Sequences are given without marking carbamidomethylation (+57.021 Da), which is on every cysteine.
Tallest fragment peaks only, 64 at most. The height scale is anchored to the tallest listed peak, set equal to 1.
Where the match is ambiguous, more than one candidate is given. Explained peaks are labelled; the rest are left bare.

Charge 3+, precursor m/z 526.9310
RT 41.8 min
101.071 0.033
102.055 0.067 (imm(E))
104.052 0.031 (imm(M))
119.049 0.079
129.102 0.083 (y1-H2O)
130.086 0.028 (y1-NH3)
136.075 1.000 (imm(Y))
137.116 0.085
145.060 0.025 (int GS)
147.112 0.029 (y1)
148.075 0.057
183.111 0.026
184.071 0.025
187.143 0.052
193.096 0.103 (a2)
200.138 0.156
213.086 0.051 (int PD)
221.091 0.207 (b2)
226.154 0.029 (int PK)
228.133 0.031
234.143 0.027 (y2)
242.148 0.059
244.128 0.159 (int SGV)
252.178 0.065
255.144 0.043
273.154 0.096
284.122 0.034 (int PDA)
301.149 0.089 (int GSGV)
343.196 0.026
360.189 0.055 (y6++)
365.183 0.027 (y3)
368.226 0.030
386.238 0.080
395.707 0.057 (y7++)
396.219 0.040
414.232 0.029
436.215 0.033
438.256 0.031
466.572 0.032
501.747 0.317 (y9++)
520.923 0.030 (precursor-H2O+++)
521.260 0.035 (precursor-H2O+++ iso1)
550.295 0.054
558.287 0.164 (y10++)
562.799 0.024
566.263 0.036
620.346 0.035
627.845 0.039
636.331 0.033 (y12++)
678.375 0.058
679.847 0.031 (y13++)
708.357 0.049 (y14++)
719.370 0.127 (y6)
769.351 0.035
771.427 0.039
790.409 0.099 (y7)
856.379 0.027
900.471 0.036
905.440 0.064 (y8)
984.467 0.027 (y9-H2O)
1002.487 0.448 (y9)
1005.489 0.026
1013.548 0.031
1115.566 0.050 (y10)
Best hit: YGSGVLPDAPKEMSK
Probability: 0.99
Share of listed intensity explained: 70%
Bonds covered: 11 of 14
Organism: Homo sapiens
Order not fixed by the main ion series: G4-V5, P10-E12

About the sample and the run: The sample analysed here came from Homo sapiens. Conditions of this sample: extract: whole proteome; method: triplex SILAC (light/medium/heavy), basic reversed-phase fractionation, Q Exactive; silac mix: light lenalidomide 1 uM, medium lenalidomide 10 uM, heavy DMSO; fraction: 23. The digest was prepared with trypsin. Which fragmentation method? HCD.